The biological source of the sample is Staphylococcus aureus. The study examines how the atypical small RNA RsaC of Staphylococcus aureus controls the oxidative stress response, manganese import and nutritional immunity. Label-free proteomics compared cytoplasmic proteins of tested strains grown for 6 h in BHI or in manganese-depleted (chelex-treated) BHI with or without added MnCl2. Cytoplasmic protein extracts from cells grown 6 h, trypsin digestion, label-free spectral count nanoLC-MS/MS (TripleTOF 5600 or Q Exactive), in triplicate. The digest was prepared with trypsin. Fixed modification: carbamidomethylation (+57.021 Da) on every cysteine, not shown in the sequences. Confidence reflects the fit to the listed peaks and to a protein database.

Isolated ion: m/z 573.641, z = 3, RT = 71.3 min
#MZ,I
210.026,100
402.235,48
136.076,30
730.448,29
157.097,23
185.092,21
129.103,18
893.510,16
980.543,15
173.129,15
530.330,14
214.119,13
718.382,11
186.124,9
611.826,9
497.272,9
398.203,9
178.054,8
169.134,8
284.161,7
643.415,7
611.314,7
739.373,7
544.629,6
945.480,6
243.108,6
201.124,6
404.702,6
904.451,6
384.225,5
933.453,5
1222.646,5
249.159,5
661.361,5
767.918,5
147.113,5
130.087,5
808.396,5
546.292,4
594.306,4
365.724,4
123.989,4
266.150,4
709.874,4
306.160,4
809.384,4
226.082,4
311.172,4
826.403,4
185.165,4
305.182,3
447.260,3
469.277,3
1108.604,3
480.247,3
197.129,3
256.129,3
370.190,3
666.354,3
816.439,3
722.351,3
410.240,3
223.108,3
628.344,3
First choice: SPVNVNQSYSIKPGTK
Certainty: firm
Formula: C75H123N21O25
Monoisotopic mass: 1717.8999 Da
Explained intensity: 72%
Backbone bonds with an ion: 14 of 15
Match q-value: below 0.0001
Measured neutral mass: 1717.901 Da
Stretches of unproven order: G14-T15
Peak assignments: y1-H2O at 129.103; y1-NH3 at 130.087; Y immonium at 136.076; y1 at 147.113; a2 at 157.097; int. PV-CO at 169.134; int. SI-CO at 173.129; b2 at 185.092; int. VN-CO at 186.124; int. PV at 197.129; int. SI at 201.124; int. VN at 214.119; int. NQ at 243.108; int. PGT at 256.129; b3-H2O at 266.150; b3 at 284.161; y3 at 305.182; int. PVN at 311.172; y7^2 at 365.724; y4-H2O at 384.225; b4 at 398.203; y4 at 402.235; int. PVNV at 410.240; y8^2 at 447.260; a5 at 469.277; b5-NH3 at 480.247; b5 at 497.272; y5 at 530.330; y15^3 at 544.629; y10-NH3^2 at 546.292; b6 at 611.314; y11^2 at 611.826; y6 at 643.415; y12^2 at 661.361; y13-NH3^2 at 709.874; y13^2 at 718.382; b7-NH3 at 722.351; y7 at 730.448; b7 at 739.373; y14^2 at 767.918; b8-H2O at 808.396; b8-NH3 at 809.384; y15^2 at 816.439; b8 at 826.403; y8 at 893.510; y9 at 980.543; y10 at 1108.604; y11 at 1222.646